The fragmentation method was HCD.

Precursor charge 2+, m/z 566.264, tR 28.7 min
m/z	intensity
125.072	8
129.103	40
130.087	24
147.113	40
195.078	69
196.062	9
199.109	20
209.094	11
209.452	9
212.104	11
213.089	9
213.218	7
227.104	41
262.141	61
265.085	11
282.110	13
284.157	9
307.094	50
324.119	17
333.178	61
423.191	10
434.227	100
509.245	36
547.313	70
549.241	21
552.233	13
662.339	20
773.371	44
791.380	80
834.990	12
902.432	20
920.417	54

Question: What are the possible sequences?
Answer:
- NPEEDLTADK (99%)

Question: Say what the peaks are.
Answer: y1-H2O 129.103; y1-NH3 130.087; y1 147.113; b2-NH3 195.078; PE-CO internal 199.109; PE-H2O internal 209.094; b2 212.104; PE internal 227.104; y2 262.141; b3-NH3 324.119; y3 333.178; y4 434.227; y9++ 509.245; y5 547.313; y6 662.339; y7-H2O 773.371; y7 791.380; y8 920.417

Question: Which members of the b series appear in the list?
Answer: b2.

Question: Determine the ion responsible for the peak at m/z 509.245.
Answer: m/z: 509.245 | Ion: y9++ | Description: the last 9 residues (PEEDLTADK), charge 2+

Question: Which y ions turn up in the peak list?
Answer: y1, y2, y3, y4, y5, y6, y7, y8 and y9.